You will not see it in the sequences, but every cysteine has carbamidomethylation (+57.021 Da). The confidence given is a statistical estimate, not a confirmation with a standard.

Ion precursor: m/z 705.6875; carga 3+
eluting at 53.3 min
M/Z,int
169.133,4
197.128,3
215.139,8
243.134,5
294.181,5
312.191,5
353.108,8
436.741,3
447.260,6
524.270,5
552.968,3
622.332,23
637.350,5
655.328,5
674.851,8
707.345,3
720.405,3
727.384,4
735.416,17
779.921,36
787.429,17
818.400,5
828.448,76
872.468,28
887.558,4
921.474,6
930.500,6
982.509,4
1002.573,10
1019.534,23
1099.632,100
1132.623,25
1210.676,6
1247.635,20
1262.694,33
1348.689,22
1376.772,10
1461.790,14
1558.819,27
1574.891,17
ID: EDGSAPPLTDLFHIGQYVR
Reliability: secure
Lower-ranked matches: nothing close
Chemical formula: C95H143N25O30
Calculated mass: 2114.0433 Da
Share of listed intensity explained: 58%
Source protein: S1 motif domain-containing protein (PPAR00522_LOCUS9000, A0A7S0UUT8)
Residues: 142-160
Annotation: y5 622.332, y6 735.416, y7 872.468, y7 2+ 436.741, y8 1019.534, y9 1132.623, y10 1247.635, y11 1348.689, y11 2+ 674.851, y12 1461.790, y13 1558.819, y13 2+ 779.921, y14 2+ 828.448, internal LT-H2O 197.128, internal LT 215.139, internal PLT-H2O 294.181, internal PLT 312.191, internal PPLTD 524.270, internal PPLTDL 637.350

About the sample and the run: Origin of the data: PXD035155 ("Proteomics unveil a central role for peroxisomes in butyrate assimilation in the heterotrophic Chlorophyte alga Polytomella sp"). The sample under study is from Polytomella sp. SAG 198.80. Conditions of this sample: strain: SAG 198.80; material: cells; medium: HAP medium with acetate (1 gC/L); time: exponential growth phase. Enzyme used for proteolysis: trypsin. Data were collected on Q Exactive HF.